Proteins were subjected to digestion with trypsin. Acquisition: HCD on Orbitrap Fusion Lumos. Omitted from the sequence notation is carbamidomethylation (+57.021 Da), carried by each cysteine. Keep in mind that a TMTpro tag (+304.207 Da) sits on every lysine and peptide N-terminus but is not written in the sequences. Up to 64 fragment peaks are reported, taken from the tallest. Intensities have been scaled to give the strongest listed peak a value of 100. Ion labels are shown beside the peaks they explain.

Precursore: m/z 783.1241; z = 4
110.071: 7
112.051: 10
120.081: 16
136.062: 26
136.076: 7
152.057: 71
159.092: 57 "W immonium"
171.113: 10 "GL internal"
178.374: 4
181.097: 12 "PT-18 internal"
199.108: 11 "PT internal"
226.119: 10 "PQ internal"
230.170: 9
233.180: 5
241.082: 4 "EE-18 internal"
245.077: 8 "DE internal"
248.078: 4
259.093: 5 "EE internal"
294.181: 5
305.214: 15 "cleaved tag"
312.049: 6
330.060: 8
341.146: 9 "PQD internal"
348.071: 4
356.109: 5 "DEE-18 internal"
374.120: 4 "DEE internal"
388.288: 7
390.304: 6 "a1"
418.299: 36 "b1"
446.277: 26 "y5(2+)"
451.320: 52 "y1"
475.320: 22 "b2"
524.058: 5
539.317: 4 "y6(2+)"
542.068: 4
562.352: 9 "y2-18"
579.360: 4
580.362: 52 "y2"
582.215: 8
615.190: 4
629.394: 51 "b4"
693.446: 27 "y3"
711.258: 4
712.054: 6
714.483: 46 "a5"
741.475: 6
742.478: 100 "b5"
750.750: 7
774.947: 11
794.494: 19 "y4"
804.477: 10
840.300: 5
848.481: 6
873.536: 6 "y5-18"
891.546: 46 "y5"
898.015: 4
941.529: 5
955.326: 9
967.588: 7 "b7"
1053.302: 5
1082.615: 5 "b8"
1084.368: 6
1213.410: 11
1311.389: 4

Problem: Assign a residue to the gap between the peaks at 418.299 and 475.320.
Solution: Delta = 57.021; match: glycine (G) (residue mass 57.021).

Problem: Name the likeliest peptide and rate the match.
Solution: LGPGLPQDGS[+79.9663]DEEDEEWPTLEK
Assignment confidence: high, 99%
Other contenders: -

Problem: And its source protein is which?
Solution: Bystin (Bysl, O54825), residues 88 to 109.

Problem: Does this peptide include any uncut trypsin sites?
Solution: No.